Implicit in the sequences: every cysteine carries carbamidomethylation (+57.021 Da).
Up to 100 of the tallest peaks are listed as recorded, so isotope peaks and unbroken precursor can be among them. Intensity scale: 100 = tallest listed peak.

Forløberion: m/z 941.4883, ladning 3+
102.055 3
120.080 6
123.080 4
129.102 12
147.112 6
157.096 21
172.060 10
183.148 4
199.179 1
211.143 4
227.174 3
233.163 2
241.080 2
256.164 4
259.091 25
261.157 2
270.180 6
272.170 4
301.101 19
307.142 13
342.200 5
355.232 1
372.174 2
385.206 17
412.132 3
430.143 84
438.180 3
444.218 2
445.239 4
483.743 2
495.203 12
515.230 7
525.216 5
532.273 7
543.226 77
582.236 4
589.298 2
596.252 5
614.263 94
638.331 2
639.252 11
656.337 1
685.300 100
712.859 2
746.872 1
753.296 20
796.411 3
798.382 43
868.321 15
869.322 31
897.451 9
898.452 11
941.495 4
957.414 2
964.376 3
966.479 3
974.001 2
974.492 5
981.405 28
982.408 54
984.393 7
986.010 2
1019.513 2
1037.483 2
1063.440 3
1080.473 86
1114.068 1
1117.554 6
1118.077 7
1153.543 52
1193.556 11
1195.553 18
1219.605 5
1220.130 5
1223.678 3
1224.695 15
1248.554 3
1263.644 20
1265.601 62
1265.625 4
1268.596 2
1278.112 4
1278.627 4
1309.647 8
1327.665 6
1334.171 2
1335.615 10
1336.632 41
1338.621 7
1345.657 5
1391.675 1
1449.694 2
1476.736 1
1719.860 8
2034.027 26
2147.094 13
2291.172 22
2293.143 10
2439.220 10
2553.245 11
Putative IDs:
  [Carbamyl]-LLDFGSLSNLQVTQPTVGM[Oxidation]NFKTPR (long shot)
Ions assigned: imm F at 120.080 | a1 at 129.102 | b1 at 157.096 | b2 at 270.180 | y2 at 272.170 | b3 at 385.206 | y8(2+) at 483.743 | b4 at 532.273 | b5 at 589.298 | y13(2+) at 746.872 | y14(2+) at 796.411 | y8 at 966.479 | y17(2+) at 974.001 | y22(2+) at 1219.605 | y11 at 1263.644 | y15 at 1719.860 | y18 at 2034.027 | y19 at 2147.094 | y21 at 2291.172 | y23 at 2553.245

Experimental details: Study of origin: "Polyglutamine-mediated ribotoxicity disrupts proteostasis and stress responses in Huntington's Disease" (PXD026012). The study's record names Homo sapiens and Mus musculus. Sample conditions: method: HCD, Orbitrap MS/MS peak list (MaxQuant). Enzyme used for proteolysis: trypsin. Processing: isotope clusters collapsed and converted to charge 1; other peaks left as measured.